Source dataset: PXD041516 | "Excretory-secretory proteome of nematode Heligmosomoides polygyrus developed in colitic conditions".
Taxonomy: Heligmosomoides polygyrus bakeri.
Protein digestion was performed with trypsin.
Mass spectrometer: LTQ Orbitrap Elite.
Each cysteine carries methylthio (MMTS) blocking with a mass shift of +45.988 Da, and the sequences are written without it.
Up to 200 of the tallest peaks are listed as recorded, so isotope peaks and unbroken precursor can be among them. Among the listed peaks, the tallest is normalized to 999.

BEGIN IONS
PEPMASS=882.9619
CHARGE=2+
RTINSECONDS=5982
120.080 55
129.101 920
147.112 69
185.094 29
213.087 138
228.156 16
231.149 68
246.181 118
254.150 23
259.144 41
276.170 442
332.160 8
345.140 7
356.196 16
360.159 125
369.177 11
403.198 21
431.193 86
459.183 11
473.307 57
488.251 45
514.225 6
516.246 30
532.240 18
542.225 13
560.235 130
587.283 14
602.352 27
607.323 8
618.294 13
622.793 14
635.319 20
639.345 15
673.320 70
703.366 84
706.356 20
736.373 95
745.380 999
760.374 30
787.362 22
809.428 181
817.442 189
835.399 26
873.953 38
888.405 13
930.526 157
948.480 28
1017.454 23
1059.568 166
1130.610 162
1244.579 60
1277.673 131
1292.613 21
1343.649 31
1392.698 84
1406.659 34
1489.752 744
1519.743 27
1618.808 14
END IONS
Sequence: FKPDFAEINTENIVK, probability 99%
PTMs: none
Calculated monoisotopic mass: 1763.9094 Da
Precursor error: -0.1 ppm
Intensity explained: 90%
Bonds covered: 13 of 14
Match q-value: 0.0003
Observed mass: 1763.909 Da
Annotated peaks:
- y(13)++, 745.380
- y(1)-H2O+, 129.101
- y(13)+, 1489.752
- b(2)+, 276.170
- y(7)+, 817.442
- y(14)++, 809.428
- y(9)+, 1059.568
- y(10)+, 1130.610
- y(8)+, 930.526
- int. PD, 213.087
- y(11)+, 1277.673
- int. PDFAE, 560.235
- y(2)+, 246.181
- y(13)-H2O++, 736.373
- int. PDFA, 431.193
- y(12)+, 1392.698
- int. PDFAEI, 673.320
- y(1)+, 147.112
- y(4)+, 473.307
- F immonium, 120.080
- b(4)+, 488.251
- b(2)-NH3+, 259.144
- precursor-H2O++, 873.953
- b(12)+, 1406.659
- b(13)++, 760.374
- int. PD-CO, 185.094
- b(8)+, 948.480
- y(5)+, 602.352
- b(13)+, 1519.743
- b(7)+, 835.399
- b(11)+, 1292.613
- b(5)+, 635.319
- b(6)+, 706.356
- b(3)-NH3+, 356.196
- y(11)++, 639.345
- b(14)+, 1618.808
- b(5)-NH3+, 618.294
- int. NTEN, 459.183
- a(5)+, 607.323
- int. NTE, 345.140